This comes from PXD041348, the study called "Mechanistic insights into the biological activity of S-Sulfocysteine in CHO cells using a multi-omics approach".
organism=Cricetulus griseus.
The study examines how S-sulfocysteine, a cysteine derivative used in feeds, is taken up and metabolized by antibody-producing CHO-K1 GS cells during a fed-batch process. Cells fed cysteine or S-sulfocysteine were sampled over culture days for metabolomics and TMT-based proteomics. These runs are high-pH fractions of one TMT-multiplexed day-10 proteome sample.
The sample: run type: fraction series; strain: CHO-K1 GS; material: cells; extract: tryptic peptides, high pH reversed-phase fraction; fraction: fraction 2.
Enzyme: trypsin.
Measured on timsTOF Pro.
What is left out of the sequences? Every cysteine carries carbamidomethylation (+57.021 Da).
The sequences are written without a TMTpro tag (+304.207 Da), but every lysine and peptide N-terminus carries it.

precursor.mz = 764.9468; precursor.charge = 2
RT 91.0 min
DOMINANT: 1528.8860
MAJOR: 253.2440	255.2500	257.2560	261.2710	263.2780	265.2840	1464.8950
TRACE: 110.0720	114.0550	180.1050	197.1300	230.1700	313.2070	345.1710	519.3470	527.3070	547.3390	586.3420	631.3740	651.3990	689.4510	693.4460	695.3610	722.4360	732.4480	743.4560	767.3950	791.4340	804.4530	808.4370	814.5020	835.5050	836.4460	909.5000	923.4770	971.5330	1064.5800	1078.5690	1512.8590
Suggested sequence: EIM[+15.9949]IAAEK
Probability correct: 0.90
Alternative assignments: -
Calculated mass: 1527.8828 Da
Precursor error: -2.4 ppm
Explained intensity: 23%
Cleavages seen: 5 of 7
From protein: Cytochrome c oxidase subunit 5B, mitochondrial (LOC100768321, G3H1Q7)
Position in protein: 50-57
Residues whose order the peaks leave open: E1-I2, A6-E7
Peaks accounted for:
a2	519.35
b2	547.34
y3	651.40
y4	722.44
b4-CH4SO	743.46
b5-CH4SO	814.50
y5	835.51
b7	1078.57
precursor	1528.89